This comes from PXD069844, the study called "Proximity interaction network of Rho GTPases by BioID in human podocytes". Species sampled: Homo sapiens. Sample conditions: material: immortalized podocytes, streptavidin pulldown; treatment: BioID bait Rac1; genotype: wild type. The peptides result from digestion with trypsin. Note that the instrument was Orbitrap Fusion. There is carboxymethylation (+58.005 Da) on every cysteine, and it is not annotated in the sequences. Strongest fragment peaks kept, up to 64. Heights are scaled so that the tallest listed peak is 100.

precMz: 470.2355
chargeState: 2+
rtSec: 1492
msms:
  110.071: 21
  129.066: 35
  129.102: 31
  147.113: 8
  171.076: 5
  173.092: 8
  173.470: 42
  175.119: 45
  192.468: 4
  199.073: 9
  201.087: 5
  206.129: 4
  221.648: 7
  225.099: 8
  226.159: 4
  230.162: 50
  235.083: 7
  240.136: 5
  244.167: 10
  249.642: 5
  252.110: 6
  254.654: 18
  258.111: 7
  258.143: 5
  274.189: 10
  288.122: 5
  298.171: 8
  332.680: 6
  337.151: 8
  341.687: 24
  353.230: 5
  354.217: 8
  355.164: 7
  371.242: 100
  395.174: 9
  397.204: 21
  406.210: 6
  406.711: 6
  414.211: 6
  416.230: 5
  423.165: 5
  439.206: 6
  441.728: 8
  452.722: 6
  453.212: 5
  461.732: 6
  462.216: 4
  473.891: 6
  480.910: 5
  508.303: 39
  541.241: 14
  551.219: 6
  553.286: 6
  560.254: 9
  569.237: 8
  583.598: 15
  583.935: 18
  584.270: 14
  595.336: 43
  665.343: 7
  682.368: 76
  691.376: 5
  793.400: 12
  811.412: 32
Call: GAESSHPVR 99%
Modified residues: none
Chemical formula: C38H62N14O14
Mass error: -0.6 ppm
Share of listed intensity explained: 62%
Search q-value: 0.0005
Neutral mass: 938.456 Da
Peptide ends: one end was not made by the enzyme
Residues whose order the peaks leave open: none
Fragment ions:
m/z 110.071: Imm-H
m/z 129.066: b2
m/z 173.092: AE-CO internal
m/z 175.119: y1
m/z 201.087: AE internal
m/z 225.099: SH internal
m/z 254.654: y4 2+
m/z 258.111: b3
m/z 274.189: y2
m/z 288.122: AES internal
m/z 298.171: y5 2+
m/z 332.680: y6-H2O 2+
m/z 341.687: y6 2+
m/z 353.230: y3-H2O
m/z 354.217: y3-NH3
m/z 371.242: y3
m/z 397.204: y7-H2O 2+
m/z 406.210: y7 2+
m/z 406.711: y7 2+ isotope
m/z 441.728: y8 2+
m/z 508.303: y4
m/z 541.241: a6
m/z 569.237: b6
m/z 595.336: y5
m/z 665.343: y6-NH3
m/z 682.368: y6
m/z 793.400: y7-H2O
m/z 811.412: y7